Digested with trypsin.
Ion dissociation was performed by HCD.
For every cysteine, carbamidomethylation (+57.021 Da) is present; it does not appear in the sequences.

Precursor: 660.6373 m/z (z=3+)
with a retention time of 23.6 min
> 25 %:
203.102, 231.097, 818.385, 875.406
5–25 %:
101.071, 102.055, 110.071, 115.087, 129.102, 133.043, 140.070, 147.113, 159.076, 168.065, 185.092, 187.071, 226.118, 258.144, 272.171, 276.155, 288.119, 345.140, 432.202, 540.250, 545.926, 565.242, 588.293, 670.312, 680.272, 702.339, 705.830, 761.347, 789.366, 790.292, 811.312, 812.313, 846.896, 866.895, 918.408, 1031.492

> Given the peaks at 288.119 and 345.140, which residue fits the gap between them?
The step is 57.021; glycine (G) has residue mass 57.021 and matches it.

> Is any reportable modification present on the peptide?
Negative.

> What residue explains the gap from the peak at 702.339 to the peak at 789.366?
A gap of 87.027 fits serine (S), residue mass 87.032.

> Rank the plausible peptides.
TEGGPQANGHIESNGVCPR, 99%

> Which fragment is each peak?
101.07 = imm. Q | 102.06 = imm. E | 110.07 = imm. H | 133.04 = imm. C(cam) | 159.08 = int. EG-CO | 187.07 = int. EG | 203.10 = a2+ | 226.12 = int. PQ | 231.10 = b2+ | 272.17 = y2+ | 288.12 = b3+ | 345.14 = b4+ | 432.20 = y3+ | 588.29 = y5+ | 670.31 = y12++ | 702.34 = y6+ | 705.83 = y13++ | 761.35 = y14-NH3++ | 789.37 = y7+ | 818.39 = y15++ | 846.90 = y16++ | 866.90 = y17-NH3++ | 875.41 = y17++ | 918.41 = y8+ | 1031.49 = y9+

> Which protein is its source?
Leucine-rich repeats and immunoglobulin-like domains protein 1 (LRIG1, Q96JA1), residues 859 to 877.